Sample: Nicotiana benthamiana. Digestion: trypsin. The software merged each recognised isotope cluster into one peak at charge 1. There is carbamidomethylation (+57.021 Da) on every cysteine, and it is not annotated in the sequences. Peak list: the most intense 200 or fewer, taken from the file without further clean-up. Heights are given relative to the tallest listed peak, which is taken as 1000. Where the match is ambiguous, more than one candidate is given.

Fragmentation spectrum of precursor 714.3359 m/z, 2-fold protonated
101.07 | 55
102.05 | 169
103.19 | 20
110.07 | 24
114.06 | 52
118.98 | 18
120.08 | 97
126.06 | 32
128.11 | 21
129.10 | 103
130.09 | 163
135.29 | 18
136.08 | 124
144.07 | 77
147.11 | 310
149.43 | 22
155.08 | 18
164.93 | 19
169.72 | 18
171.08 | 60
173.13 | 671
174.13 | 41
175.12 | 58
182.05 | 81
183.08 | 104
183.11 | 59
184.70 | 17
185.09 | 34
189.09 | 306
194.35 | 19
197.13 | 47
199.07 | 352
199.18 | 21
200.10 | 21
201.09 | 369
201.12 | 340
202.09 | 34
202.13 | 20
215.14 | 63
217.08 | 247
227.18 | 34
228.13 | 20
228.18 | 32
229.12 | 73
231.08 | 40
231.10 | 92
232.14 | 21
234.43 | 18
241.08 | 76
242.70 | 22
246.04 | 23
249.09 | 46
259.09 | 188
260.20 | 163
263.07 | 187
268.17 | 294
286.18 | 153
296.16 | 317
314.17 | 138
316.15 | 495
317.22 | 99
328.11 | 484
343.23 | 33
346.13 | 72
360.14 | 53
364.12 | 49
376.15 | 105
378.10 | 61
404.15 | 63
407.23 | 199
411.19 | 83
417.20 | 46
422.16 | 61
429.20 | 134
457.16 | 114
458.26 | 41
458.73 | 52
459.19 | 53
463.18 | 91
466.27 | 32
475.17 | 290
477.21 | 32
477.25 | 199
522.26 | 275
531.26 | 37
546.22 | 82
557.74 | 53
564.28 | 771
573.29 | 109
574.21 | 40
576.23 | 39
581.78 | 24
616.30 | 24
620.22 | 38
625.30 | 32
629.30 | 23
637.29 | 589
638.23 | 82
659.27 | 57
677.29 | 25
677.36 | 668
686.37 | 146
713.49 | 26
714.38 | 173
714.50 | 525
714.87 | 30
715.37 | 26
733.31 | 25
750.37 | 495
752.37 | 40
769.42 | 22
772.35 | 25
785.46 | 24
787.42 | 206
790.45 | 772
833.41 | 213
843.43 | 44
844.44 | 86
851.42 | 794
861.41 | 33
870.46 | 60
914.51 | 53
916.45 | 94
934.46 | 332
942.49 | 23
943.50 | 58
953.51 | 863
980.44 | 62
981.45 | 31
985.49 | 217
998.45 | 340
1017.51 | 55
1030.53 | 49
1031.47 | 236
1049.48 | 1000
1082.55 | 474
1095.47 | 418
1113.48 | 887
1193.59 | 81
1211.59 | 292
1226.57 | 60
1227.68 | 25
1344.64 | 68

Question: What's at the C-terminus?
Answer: Lysine, written K.

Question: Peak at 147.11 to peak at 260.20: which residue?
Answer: The difference is 113.09, which corresponds to leucine or isoleucine (L/I), residue mass 113.08.

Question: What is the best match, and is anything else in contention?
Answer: {"DTEEYLLSCGLK": "90%"}

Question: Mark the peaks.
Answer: 102.05 = Imm-E, 129.10 = y1-H2O, 130.09 = y1-NH3, 136.08 = Imm-Y, 147.11 = y1, 189.09 = a2, 199.07 = b2-H2O, 217.08 = b2, 260.20 = y2, 317.22 = y3, 328.11 = b3-H2O, 346.13 = b3, 360.14 = internal TEE, 404.15 = internal EEY-H2O, 422.16 = internal EEY, 457.16 = b4-H2O, 475.17 = b4, 477.25 = y4, 564.28 = y5, 620.22 = b5-H2O, 638.23 = b5, 677.36 = y6, 733.31 = b6-H2O, 790.45 = y7, 953.51 = y8, 1082.55 = y9, 1193.59 = y10-H2O, 1211.59 = y10